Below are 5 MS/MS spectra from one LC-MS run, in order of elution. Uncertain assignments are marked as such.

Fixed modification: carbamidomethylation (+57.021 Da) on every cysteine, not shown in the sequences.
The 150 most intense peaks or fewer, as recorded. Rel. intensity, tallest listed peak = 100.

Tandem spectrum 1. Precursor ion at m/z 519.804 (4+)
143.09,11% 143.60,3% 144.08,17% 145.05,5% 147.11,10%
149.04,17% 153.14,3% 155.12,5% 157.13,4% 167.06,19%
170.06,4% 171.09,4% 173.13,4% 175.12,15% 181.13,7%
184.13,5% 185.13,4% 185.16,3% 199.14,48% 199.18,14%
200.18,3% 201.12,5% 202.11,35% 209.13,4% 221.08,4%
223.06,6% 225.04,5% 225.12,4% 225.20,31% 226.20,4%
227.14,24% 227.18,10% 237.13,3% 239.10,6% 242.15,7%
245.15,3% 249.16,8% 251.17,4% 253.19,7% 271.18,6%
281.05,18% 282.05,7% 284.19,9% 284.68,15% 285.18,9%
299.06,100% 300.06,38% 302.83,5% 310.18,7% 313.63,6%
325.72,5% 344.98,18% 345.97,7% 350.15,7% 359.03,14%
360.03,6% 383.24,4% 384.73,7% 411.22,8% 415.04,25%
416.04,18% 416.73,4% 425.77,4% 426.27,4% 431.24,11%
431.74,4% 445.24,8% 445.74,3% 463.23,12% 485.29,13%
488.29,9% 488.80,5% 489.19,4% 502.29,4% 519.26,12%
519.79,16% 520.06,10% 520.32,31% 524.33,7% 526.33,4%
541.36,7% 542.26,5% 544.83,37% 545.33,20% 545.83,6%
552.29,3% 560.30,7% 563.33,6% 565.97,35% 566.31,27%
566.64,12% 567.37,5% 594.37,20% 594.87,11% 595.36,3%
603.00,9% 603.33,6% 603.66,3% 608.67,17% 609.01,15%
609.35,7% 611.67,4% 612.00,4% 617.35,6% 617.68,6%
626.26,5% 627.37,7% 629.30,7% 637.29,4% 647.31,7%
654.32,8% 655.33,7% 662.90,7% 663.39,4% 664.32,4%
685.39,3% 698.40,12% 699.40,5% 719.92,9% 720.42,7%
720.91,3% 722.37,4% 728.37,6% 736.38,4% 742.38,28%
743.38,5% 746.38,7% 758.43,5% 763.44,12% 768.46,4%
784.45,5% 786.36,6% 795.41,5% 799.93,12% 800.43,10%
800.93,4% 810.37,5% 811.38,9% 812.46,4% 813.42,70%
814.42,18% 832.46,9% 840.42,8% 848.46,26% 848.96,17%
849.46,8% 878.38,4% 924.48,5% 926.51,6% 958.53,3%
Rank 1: (+26.02)-IIKPCNHVLSLSFPIRR
Match confidence: leaning, 70%
Fragment assignments:
ion	m/z
y1	175.12
a2	225.20
a2 M+1	226.20
b2	253.19
y4 2+	271.18
b7 2+	445.24
b7 2+ M+1	445.74
y8 2+	488.29
y8 2+ M+1	488.80
y4-NH3	524.33
y9 2+	544.83
y9 2+ M+1	545.33
y9 2+ M+2	545.83
y14 3+	565.97
y14 3+ M+1	566.31
y14 3+ M+2	566.64
y10 2+	594.37
y10 2+ M+1	594.87
y15 3+	608.67
y15 3+ M+1	609.01
y11 2+	662.90
y11 2+ M+1	663.39
y12 2+	719.92
y12 2+ M+1	720.42
y6-NH3	758.43
y13 2+	799.93
y13 2+ M+1	800.43
y13 2+ M+2	800.93
y14 2+	848.46
y14 2+ M+1	848.96
y14 2+ M+2	849.46

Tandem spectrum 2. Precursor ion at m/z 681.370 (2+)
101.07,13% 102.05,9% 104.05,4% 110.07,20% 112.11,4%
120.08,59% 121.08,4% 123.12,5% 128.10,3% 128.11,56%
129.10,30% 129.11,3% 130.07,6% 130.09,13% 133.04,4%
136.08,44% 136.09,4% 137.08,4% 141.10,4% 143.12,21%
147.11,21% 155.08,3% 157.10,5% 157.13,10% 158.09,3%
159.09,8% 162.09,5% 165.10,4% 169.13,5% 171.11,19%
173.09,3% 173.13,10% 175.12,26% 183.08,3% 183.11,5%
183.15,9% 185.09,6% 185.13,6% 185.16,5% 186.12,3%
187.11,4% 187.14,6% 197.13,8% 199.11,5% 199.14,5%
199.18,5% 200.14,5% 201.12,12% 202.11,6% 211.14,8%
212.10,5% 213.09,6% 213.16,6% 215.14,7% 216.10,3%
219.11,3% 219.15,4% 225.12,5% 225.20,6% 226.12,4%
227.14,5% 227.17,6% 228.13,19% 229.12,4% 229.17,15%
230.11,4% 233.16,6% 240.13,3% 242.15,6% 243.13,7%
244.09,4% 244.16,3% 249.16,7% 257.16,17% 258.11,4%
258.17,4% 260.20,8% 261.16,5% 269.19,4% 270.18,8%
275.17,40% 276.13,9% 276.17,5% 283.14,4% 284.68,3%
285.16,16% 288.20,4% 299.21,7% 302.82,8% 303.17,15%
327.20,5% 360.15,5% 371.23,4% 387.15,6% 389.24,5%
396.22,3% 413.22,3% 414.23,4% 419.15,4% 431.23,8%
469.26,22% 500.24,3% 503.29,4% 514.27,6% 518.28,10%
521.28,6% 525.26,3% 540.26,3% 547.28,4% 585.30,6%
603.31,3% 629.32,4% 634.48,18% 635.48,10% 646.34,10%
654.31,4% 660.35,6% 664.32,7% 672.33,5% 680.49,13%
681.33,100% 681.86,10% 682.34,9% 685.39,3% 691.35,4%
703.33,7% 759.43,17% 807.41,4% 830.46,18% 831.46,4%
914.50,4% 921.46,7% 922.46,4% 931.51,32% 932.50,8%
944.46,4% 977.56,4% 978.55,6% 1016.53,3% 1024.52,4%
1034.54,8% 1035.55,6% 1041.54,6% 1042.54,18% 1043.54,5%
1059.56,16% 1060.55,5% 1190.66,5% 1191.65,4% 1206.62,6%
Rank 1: (+42.01)-LFQTALQEEIK
Match confidence: fairly confident, 85%
Formula: C62H100N14O20
Bond coverage: 10 of 10
From protein: Ras GTPase-activating-like protein IQGAP1 (Iqgap1, Q9JKF1)
Residues: 1025-1035
Residues the ladder does not order: none
Fragment assignments:
ion	m/z
Imm-Q	101.07
Imm-E	102.05
Imm-F	120.08
Imm-F M+1	121.08
a1	128.11
y1-H2O	129.10
a1 M+1	129.11
y1-NH3	130.09
y1	147.11
y2	260.20
a2	275.17
b2-H2O	285.16
b2	303.17
y3-H2O	371.23
internal QEE	387.15
y3	389.24
b3-H2O	413.22
internal QTAL	414.23
b3	431.23
internal LQEE	500.24
b4-H2O	514.27
y4	518.28
y9-H2O 2+	521.28
b5-H2O	585.30
b5	603.31
y5-NH3	629.32
y5	646.34
y6	759.43
y7	830.46
y7 M+1	831.46
y8	931.51
y9-H2O	1041.54
y9-NH3	1042.54
y9-NH3 M+1	1043.54
y9	1059.56
y10	1206.62

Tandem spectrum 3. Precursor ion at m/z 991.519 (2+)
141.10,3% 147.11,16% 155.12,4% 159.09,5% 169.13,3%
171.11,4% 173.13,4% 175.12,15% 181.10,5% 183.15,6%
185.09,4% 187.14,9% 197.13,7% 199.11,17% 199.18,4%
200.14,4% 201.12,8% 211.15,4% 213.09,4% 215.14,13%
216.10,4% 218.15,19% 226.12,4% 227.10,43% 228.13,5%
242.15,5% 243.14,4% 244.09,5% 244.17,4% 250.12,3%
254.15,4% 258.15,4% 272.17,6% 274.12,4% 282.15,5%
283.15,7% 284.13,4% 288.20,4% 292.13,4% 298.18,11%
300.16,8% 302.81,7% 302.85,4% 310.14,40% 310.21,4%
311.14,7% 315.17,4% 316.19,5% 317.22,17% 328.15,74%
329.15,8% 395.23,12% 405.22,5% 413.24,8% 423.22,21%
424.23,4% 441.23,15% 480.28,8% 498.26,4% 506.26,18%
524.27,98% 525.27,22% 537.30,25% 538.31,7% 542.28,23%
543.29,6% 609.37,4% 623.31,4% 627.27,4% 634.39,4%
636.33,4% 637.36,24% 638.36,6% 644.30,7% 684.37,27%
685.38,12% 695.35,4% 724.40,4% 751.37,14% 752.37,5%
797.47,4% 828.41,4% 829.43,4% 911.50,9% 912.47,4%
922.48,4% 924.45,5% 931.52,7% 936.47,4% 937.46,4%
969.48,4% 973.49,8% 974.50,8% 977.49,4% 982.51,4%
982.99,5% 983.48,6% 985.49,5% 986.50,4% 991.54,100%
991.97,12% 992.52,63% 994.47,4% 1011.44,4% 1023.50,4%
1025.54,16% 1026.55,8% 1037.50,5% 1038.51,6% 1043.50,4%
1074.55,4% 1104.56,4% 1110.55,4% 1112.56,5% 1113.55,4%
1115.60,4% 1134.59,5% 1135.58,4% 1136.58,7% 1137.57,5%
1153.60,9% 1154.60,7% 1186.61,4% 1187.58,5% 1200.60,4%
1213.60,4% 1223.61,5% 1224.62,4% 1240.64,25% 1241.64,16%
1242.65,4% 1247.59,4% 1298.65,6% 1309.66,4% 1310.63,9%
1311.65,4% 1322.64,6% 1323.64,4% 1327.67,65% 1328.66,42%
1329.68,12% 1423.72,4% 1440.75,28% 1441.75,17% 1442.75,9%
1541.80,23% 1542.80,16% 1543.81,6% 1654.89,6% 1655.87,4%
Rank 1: (+26.02)-EATLTISSQNNIFGYVAK
Match confidence: fairly confident, 90%
Bond coverage: 15 of 17
From protein: Interferon induced protein with tetratricopeptide repeats 1B like 2 (Ifit1bl2, Q3U687)
Residues: 240-257
Residues the ladder does not order: E1-A2, N11-I12
Fragment assignments:
ion	m/z
y1	147.11
internal VA	171.11
internal TL-CO	187.14
internal TL-H2O	197.13
a2	199.11
y2-H2O	200.14
y2-NH3	201.12
internal TL	215.14
internal SQ	216.10
y2	218.15
b2	227.10
internal NI	228.13
internal TLT-H2O	298.18
a3	300.16
b3-H2O	310.14
b3-H2O M+1	311.14
internal TLT	316.19
y3	317.22
b3	328.15
b3 M+1	329.15
a4	413.24
b4-H2O	423.22
b4-H2O M+1	424.23
b4	441.23
y4	480.28
b5-H2O	524.27
b5-H2O M+1	525.27
y5	537.30
y5 M+1	538.31
b5	542.28
b5 M+1	543.29
b6-H2O	637.36
b6-H2O M+1	638.36
y6	684.37
y6 M+1	685.38
b7-H2O	724.40
b8	829.43
y8	911.50
precursor-H2O 2+	982.51
precursor-NH3 2+	982.99
y9	1025.54
y9 M+1	1026.55
y10-NH3	1136.58
y10	1153.60
y10 M+1	1154.60
y11-NH3	1223.61
y11-NH3 M+1	1224.62
y11	1240.64
y11 M+1	1241.64
y11 M+2	1242.65
b12	1298.65
y12-H2O	1309.66
y12-NH3	1310.63
y12-NH3 M+1	1311.65
y12	1327.67
y12 M+1	1328.66
y13-NH3	1423.72
y13	1440.75
y13 M+1	1441.75
y13 M+2	1442.75
y14	1541.80
y14 M+1	1542.80
y14 M+2	1543.81
y15	1654.89

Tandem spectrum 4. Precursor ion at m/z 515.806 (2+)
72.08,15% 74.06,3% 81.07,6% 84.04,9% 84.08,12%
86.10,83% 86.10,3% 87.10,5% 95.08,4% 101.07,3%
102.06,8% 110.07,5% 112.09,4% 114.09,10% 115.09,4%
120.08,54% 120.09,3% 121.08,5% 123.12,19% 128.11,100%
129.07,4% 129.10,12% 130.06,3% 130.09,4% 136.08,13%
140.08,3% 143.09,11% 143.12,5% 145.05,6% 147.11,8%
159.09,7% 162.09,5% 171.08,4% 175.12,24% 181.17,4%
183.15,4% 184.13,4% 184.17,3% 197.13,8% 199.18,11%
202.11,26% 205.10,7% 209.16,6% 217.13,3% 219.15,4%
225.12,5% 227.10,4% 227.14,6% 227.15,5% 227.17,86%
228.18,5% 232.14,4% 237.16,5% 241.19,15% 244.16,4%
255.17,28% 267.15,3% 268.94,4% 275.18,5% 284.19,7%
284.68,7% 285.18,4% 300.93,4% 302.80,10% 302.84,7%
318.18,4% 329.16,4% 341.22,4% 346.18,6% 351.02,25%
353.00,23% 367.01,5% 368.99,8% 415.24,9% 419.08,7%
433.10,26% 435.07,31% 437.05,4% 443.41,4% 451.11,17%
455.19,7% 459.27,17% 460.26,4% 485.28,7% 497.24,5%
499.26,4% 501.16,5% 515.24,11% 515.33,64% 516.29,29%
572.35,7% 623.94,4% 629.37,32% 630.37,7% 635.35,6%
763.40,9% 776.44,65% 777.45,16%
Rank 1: (+42.01)-LVFGLLNGR
Match confidence: leaning, 80%
Fragment assignments:
ion	m/z
Imm-V	72.08
Imm-L/I	86.10
Imm-L/I M+1	87.10
Imm-R-NH3	112.09
Imm-F	120.08
Imm-F M+1	121.08
a1	128.11
y1	175.12
internal FG	205.10
a2	227.17
a2 M+1	228.18
y2	232.14
b2-H2O	237.16
b2	255.17
internal FGL	318.18
y3-NH3	329.16
y3	346.18
b4	459.27
b5	572.35
y6	629.37
y7	776.44
y7 M+1	777.45

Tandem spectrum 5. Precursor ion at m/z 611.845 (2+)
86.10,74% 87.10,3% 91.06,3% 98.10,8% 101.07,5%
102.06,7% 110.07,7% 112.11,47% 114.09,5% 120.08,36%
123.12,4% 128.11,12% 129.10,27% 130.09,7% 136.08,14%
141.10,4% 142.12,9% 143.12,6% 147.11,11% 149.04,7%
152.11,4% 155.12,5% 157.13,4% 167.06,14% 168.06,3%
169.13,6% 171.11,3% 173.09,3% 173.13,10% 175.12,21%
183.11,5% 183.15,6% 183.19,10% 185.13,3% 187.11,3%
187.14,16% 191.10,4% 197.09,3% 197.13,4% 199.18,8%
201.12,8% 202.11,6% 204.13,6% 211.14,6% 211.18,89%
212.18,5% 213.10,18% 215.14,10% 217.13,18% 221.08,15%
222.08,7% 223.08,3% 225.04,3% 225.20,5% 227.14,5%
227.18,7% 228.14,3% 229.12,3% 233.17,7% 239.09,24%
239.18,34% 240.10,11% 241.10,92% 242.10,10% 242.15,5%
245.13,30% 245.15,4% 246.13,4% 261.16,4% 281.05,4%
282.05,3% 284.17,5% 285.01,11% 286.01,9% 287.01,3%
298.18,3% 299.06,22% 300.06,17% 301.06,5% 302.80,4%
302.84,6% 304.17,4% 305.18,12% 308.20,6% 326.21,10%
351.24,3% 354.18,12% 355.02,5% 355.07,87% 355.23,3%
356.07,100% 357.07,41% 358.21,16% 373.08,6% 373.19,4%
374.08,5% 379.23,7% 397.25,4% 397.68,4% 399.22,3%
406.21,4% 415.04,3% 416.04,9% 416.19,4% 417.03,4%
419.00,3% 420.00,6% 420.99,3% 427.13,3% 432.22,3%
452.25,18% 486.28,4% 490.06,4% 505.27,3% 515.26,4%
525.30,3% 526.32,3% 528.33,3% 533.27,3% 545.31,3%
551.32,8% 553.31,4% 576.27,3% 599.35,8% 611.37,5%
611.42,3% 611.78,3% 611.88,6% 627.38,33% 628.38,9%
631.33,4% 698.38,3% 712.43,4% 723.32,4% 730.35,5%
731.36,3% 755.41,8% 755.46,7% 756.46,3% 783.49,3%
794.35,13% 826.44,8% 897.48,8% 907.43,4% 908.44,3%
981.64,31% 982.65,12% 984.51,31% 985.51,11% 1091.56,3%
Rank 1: (+26.02)-VLSAAGFVFTGK
Match confidence: fairly confident, 85%
Bond coverage: 10 of 11
Residues the ladder does not order: V1-L2
Fragment assignments:
ion	m/z
Imm-L/I	86.10
Imm-L/I M+1	87.10
a1	98.10
Imm-F	120.08
y1-H2O	129.10
y1-NH3	130.09
y1	147.11
y2-NH3	187.11
y2	204.13
a2	211.18
a2 M+1	212.18
b2	239.18
internal GFV	304.17
y3	305.18
b3-H2O	308.20
b3	326.21
b4-H2O	379.23
b4	397.25
y4	452.25
b6	525.30
y5	551.32
y6	698.38
y7	755.41
y8	826.44
y9	897.48
y10	984.51
y10 M+1	985.51

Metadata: The sample under study is from Mus musculus. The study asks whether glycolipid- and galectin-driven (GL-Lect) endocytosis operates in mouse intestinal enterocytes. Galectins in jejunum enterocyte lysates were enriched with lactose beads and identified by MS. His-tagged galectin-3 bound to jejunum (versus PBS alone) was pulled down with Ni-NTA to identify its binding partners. Sample details: strain: C57BL/6; material: jejunum enterocytes. Enzyme: trypsin. The spectra were recorded with HCD fragmentation.